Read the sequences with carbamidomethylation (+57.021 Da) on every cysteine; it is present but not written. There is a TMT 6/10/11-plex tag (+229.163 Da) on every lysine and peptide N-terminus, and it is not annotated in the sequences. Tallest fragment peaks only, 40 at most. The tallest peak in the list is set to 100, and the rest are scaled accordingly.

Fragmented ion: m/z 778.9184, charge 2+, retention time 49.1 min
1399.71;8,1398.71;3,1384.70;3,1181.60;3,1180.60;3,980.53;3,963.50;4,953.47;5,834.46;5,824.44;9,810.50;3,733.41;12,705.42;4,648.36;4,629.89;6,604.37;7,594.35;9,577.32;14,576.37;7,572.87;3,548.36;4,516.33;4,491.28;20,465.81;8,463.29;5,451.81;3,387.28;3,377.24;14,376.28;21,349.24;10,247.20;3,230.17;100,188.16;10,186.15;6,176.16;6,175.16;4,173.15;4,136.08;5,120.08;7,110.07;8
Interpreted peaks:
ion	m/z
imm(F)	120.08
whole tag	230.17
a1	349.24
y1	376.28
b1	377.24
a2	463.29
b2	491.28
a3	576.37
y2-NH3	577.32
y2	594.35
b3	604.37
a4	705.42
b4	733.41
y4	824.44
b5	834.46
y5	953.47
b6	963.50
y7	1180.60
y7 M+1	1181.60
Likeliest peptide: FNLETEW(diox)K (90%)
Modified residues: dioxidation on W7
Calculated mass: 1555.8288 Da
Bonds covered: 7 of 7
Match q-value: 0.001

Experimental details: Derived from Mus musculus. Sample conditions: strain: C57BL/6 background; material: tibialis anterior muscle; health: mixed: healthy and Duchenne muscular dystrophy models; multiplexed genotypes: wild type, mdx, mdx52 (3 mice each); fraction: IEF fraction 55. Protein digestion was performed with trypsin. These are HCD spectra acquired on Q Exactive.